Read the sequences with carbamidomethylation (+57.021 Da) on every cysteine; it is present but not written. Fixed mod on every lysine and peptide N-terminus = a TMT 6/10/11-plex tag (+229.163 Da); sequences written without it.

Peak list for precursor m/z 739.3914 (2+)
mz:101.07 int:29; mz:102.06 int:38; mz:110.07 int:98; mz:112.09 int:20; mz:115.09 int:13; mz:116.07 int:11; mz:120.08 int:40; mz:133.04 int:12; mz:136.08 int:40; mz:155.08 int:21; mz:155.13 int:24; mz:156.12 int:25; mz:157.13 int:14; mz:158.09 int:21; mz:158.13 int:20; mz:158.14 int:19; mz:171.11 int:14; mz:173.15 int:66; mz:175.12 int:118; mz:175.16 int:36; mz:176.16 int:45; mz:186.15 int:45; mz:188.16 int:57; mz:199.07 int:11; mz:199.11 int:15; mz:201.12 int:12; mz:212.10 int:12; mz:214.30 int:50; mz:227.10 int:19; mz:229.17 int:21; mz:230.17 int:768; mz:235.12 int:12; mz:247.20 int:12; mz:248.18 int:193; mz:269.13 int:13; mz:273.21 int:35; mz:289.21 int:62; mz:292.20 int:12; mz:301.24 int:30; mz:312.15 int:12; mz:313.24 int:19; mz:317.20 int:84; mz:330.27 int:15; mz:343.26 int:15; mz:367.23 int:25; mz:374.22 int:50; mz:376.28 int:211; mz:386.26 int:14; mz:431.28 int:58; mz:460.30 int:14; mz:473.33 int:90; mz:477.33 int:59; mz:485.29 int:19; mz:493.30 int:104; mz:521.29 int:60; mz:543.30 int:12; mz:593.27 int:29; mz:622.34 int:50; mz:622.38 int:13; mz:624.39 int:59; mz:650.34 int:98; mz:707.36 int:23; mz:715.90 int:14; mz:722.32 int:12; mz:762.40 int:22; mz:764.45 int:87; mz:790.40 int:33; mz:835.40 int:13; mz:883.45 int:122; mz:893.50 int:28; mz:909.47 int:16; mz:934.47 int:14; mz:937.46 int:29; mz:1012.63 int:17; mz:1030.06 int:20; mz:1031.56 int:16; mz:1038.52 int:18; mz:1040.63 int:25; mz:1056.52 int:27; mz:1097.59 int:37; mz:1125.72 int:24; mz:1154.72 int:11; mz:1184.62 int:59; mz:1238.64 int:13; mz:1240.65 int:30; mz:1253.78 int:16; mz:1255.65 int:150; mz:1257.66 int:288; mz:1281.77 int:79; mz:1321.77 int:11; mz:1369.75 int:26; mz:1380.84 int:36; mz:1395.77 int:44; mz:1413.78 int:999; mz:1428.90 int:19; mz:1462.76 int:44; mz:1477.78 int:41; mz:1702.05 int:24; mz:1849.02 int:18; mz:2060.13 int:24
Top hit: SGFEGM(ox)FTK
Match confidence: very strong, 99%
Mods: oxidation on M6 | Theoretical neutral mass: 1476.7688 Da | Intensity explained: 35% | Protein match: E3 SUMO-protein ligase RanBP2 (RANBP2, P49792) | Neutral mass: 1476.768 Da | Residues the ladder does not order: none
Assigned peaks:
  102.06 Imm-E
  120.08 Imm-F
  230.17 intact tag
  289.21 a1
  317.20 b1
  374.22 b2
  376.28 y1
  460.30 y2-NH3
  477.33 y2
  493.30 a3
  521.29 b3
  622.34 a4
  624.39 y3
  650.34 b4
  707.36 b5
  764.45 y5-CH4SO
  790.40 b6-CH4SO
  893.50 y6-CH4SO
  937.46 b7-CH4SO
  1038.52 b8-CH4SO
  1097.59 y8-CH4SO
  1477.78 prec

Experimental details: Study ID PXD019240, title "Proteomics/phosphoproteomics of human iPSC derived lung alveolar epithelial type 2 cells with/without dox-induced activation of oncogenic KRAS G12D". Biological source: Homo sapiens. Sample details: strain: iPSC line with NKX2-1 GFP and SFTPC tdTomato reporters; material: iPSC-derived alveolar epithelial type 2 cells; genotype: doxycycline-inducible KRAS G12D in AAVS1; extract: whole proteome; tmt mix: doxycycline vs vehicle. Proteins were digested with trypsin. The instrument in this experiment was Q Exactive HF-X. Multiply charged fragments may be listed at their singly charged m/z, since the data were charge-deconvoluted.